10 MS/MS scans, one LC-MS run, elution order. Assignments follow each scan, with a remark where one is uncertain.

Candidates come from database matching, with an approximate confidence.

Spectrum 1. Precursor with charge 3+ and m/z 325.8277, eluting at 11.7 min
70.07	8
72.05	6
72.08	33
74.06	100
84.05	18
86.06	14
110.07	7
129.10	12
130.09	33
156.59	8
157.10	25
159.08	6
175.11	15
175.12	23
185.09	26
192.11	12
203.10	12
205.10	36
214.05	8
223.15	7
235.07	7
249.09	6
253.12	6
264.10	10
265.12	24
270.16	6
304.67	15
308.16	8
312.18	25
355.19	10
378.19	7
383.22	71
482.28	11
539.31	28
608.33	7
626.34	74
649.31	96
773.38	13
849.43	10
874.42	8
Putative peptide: TTM[Oxidation]SGVAHR
Chance of being right: 0.99
Matched intensity: 62%; Bonds covered: 7 of 8; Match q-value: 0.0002; From protein: Propionyl-CoA carboxylase beta chain, mitochondrial (PCCB, P05166); Protein's organism: Homo sapiens
Peak assignments:
70.07	8	unassigned
72.05	6	unassigned
72.08	33	imm(V)
74.06	100	a1
84.05	18	unassigned
86.06	14	unassigned
110.07	7	imm(H)
129.10	12	int GV-28
130.09	33	unassigned
156.59	8	y2^2+
157.10	25	int GV
159.08	6	unassigned
175.11	15	a2
175.12	23	unassigned
185.09	26	b2-18
192.11	12	y3^2+
203.10	12	b2
205.10	36	unassigned
214.05	8	unassigned
223.15	7	unassigned
235.07	7	int M[Oxidation]S
249.09	6	int TM[Oxidation]
253.12	6	unassigned
264.10	10	unassigned
265.12	24	unassigned
270.16	6	y5^2+
304.67	15	y6-18^2+
308.16	8	unassigned
312.18	25	y2
355.19	10	unassigned
378.19	7	y7-18^2+
383.22	71	y3
482.28	11	y4
539.31	28	y5
608.33	7	y6-18
626.34	74	y6
649.31	96	unassigned
773.38	13	y7
849.43	10	unassigned
874.42	8	y8

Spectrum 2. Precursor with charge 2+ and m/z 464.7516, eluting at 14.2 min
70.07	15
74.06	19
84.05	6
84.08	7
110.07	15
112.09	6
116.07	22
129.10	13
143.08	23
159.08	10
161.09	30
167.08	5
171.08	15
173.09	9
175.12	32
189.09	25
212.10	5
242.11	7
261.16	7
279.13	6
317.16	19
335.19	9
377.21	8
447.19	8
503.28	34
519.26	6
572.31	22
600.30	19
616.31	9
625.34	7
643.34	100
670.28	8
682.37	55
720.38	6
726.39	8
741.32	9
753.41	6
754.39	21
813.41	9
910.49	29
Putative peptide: ASAPRAAER
Chance of being right: 0.60
Next best: another sequence or form [0.40]
Peak assignments:
70.07	15	imm(P)
74.06	19	unassigned
84.05	6	imm(E-18)
84.08	7	unassigned
110.07	15	unassigned
112.09	6	imm(R-17)
116.07	22	unassigned
129.10	13	unassigned
143.08	23	unassigned
159.08	10	b2
161.09	30	unassigned
167.08	5	unassigned
171.08	15	unassigned
173.09	9	unassigned
175.12	32	y1
189.09	25	unassigned
212.10	5	b3-18
242.11	7	unassigned
261.16	7	unassigned
279.13	6	unassigned
317.16	19	unassigned
335.19	9	unassigned
377.21	8	y7-17^2+
447.19	8	unassigned
503.28	34	unassigned
519.26	6	unassigned
572.31	22	unassigned
600.30	19	unassigned
616.31	9	unassigned
625.34	7	b7
643.34	100	unassigned
670.28	8	unassigned
682.37	55	y6-17
720.38	6	unassigned
726.39	8	a8
741.32	9	unassigned
753.41	6	y7-17
754.39	21	b8
813.41	9	unassigned
910.49	29	unassigned

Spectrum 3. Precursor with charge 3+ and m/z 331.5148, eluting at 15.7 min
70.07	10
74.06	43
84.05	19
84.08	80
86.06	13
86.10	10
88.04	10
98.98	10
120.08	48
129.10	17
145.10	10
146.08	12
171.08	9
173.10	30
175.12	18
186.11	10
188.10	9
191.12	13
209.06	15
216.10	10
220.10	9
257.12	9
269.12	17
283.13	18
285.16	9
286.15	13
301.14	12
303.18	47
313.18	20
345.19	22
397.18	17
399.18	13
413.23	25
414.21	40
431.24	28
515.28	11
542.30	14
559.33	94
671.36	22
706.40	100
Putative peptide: NTAFKQQR
Chance of being right: 0.98
Matched intensity: 68%; Bonds covered: 6 of 7; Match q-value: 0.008; From protein: Cell cycle control protein 50A (TMEM30A, Q9NV96); Protein's organism: Homo sapiens
Peak assignments:
70.07	10	unassigned
74.06	43	imm(T)
84.05	19	imm(Q-17)
84.08	80	imm(K-17)
86.06	13	unassigned
86.10	10	unassigned
88.04	10	unassigned
98.98	10	unassigned
120.08	48	imm(F)
129.10	17	unassigned
145.10	10	unassigned
146.08	12	unassigned
171.08	9	unassigned
173.10	30	unassigned
175.12	18	y1
186.11	10	unassigned
188.10	9	a2
191.12	13	unassigned
209.06	15	unassigned
216.10	10	b2
220.10	9	unassigned
257.12	9	int QQ
269.12	17	b3-18
283.13	18	unassigned
285.16	9	unassigned
286.15	13	y2-17
301.14	12	unassigned
303.18	47	y2
313.18	20	unassigned
345.19	22	y5-17^2+
397.18	17	unassigned
399.18	13	unassigned
413.23	25	y3-18
414.21	40	y3-17
431.24	28	y3
515.28	11	unassigned
542.30	14	y4-17
559.33	94	y4
671.36	22	unassigned
706.40	100	y5

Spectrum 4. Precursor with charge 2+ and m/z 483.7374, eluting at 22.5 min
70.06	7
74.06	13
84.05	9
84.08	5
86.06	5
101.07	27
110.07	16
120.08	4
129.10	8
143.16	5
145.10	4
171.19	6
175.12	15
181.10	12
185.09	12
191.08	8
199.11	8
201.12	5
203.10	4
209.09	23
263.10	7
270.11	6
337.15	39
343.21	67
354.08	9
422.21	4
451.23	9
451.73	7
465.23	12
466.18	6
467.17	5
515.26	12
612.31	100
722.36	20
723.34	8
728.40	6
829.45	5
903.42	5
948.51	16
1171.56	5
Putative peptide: EPQPGDPAR
Chance of being right: 0.85
Next best: another sequence or form [0.15]
Matched intensity: 63%; Bonds covered: 4 of 8; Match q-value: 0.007; From protein: Transcription factor SOX-13 (SOX13, Q9UN79); Protein's organism: Homo sapiens
Peak assignments:
70.06	7	imm(P)
74.06	13	unassigned
84.05	9	imm(E-18)
84.08	5	unassigned
86.06	5	unassigned
101.07	27	imm(Q)
110.07	16	unassigned
120.08	4	unassigned
129.10	8	unassigned
143.16	5	unassigned
145.10	4	unassigned
171.19	6	unassigned
175.12	15	y1
181.10	12	unassigned
185.09	12	unassigned
191.08	8	unassigned
199.11	8	a2
201.12	5	unassigned
203.10	4	unassigned
209.09	23	b2-18
263.10	7	unassigned
270.11	6	int PGD
337.15	39	b3-18
343.21	67	y3
354.08	9	unassigned
422.21	4	unassigned
451.23	9	unassigned
451.73	7	unassigned
465.23	12	unassigned
466.18	6	unassigned
467.17	5	unassigned
515.26	12	y5
612.31	100	y6
722.36	20	y7-18
723.34	8	y7-17
728.40	6	unassigned
829.45	5	unassigned
903.42	5	unassigned
948.51	16	unassigned
1171.56	5	unassigned

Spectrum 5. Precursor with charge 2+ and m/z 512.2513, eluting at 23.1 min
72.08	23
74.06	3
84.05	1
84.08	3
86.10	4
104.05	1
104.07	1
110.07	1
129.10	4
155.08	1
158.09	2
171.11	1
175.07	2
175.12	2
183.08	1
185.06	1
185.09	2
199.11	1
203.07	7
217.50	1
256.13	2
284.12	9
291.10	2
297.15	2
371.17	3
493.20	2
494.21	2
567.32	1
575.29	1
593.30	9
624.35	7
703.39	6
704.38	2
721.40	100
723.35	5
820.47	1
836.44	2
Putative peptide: not identified

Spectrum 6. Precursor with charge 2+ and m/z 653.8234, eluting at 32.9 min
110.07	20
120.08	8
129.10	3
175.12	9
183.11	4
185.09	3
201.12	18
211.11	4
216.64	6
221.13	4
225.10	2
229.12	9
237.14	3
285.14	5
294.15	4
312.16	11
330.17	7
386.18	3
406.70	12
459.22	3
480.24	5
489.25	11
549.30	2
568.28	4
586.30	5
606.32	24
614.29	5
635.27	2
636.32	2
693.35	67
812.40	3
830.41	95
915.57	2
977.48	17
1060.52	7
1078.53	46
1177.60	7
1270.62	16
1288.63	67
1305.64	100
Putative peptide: EVTFHSGSSVTR
Chance of being right: 0.99
Matched intensity: 65%; Bonds covered: 8 of 11; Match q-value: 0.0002; From protein: Dual serine/threonine and tyrosine protein kinase (DSTYK, Q6XUX3); Protein's organism: Homo sapiens
Peak assignments:
110.07	20	imm(H)
120.08	8	imm(F)
129.10	3	unassigned
175.12	9	y1
183.11	4	unassigned
185.09	3	unassigned
201.12	18	a2
211.11	4	b2-18
216.64	6	unassigned
221.13	4	unassigned
225.10	2	int HS
229.12	9	b2
237.14	3	unassigned
285.14	5	int FH
294.15	4	unassigned
312.16	11	b3-18
330.17	7	b3
386.18	3	int TFH
406.70	12	y8-18^2+
459.22	3	b4-18
480.24	5	y9-18^2+
489.25	11	y9^2+
549.30	2	y5
568.28	4	unassigned
586.30	5	a5
606.32	24	y6
614.29	5	b5
635.27	2	unassigned
636.32	2	unassigned
693.35	67	y7
812.40	3	y8-18
830.41	95	y8
915.57	2	unassigned
977.48	17	y9
1060.52	7	y10-18
1078.53	46	y10
1177.60	7	y11
1270.62	16	unassigned
1288.63	67	unassigned
1305.64	100	unassigned

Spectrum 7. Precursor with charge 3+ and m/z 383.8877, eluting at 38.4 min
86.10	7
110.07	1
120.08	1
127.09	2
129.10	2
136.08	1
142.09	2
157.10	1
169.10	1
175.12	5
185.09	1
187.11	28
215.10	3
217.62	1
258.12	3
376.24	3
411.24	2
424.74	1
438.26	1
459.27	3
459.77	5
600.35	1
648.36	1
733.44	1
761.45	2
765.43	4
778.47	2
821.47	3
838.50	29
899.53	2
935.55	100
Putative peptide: DVPSGRLHLR
Chance of being right: 0.80
Next best: another sequence or form [0.20]
Peak assignments:
86.10	7	imm(L/I)
110.07	1	imm(H)
120.08	1	unassigned
127.09	2	unassigned
129.10	2	unassigned
136.08	1	unassigned
142.09	2	unassigned
157.10	1	int PS-28
169.10	1	unassigned
175.12	5	y1
185.09	1	int PS
187.11	28	a2
215.10	3	b2
217.62	1	unassigned
258.12	3	unassigned
376.24	3	y6^2+
411.24	2	y7-17^2+
424.74	1	unassigned
438.26	1	unassigned
459.27	3	y8-18^2+
459.77	5	y8-17^2+
600.35	1	unassigned
648.36	1	int PSGRLH
733.44	1	unassigned
761.45	2	unassigned
765.43	4	unassigned
778.47	2	unassigned
821.47	3	y7-17
838.50	29	y7
899.53	2	unassigned
935.55	100	y8

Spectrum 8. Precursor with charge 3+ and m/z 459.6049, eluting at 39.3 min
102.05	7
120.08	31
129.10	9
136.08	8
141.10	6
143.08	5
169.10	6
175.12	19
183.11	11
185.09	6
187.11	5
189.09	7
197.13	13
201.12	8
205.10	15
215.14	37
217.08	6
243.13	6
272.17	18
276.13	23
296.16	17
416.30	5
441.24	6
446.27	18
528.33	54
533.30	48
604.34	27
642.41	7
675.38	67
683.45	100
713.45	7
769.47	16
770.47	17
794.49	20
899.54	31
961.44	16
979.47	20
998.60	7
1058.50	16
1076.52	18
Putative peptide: no peptide assigned

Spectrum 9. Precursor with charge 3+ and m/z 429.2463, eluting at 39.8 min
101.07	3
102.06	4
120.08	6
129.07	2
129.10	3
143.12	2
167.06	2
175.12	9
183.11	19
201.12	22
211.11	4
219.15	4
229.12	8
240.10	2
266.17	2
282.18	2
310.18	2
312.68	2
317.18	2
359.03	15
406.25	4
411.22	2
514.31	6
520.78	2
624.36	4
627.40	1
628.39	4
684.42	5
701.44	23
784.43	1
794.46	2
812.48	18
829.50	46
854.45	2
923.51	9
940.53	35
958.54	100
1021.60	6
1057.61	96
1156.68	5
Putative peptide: EVVEQGITRVR
Chance of being right: 0.99
Matched intensity: 81%; Bonds covered: 7 of 10; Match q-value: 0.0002; From protein: Small ribosomal subunit protein mS29 (DAP3, P51398); Protein's organism: Homo sapiens
Peak assignments:
101.07	3	imm(Q)
102.06	4	a1
120.08	6	unassigned
129.07	2	unassigned
129.10	3	unassigned
143.12	2	unassigned
167.06	2	unassigned
175.12	9	y1
183.11	19	unassigned
201.12	22	a2
211.11	4	b2-18
219.15	4	unassigned
229.12	8	b2
240.10	2	unassigned
266.17	2	y4^2+
282.18	2	unassigned
310.18	2	b3-18
312.68	2	unassigned
317.18	2	unassigned
359.03	15	unassigned
406.25	4	y7-18^2+
411.22	2	unassigned
514.31	6	y4-17
520.78	2	unassigned
624.36	4	unassigned
627.40	1	y5-17
628.39	4	unassigned
684.42	5	y6-17
701.44	23	y6
784.43	1	unassigned
794.46	2	unassigned
812.48	18	y7-17
829.50	46	y7
854.45	2	unassigned
923.51	9	unassigned
940.53	35	y8-18
958.54	100	y8
1021.60	6	unassigned
1057.61	96	y9
1156.68	5	y10

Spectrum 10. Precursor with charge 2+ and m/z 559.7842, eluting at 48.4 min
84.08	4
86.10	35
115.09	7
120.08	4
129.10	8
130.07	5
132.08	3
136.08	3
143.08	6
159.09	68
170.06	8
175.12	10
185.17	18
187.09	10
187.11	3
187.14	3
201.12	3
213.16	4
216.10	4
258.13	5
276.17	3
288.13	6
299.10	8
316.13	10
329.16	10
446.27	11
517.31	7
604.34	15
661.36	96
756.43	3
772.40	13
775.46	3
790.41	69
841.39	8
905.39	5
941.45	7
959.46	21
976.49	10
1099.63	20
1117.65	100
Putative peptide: unidentified

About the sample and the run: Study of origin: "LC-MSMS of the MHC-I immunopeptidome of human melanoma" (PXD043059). Organism: Homo sapiens. Recorded for this sample: extract: MHC class I immunoprecipitated peptides. The peptides were not produced by a protease digestion step. Data were collected on orbitrap.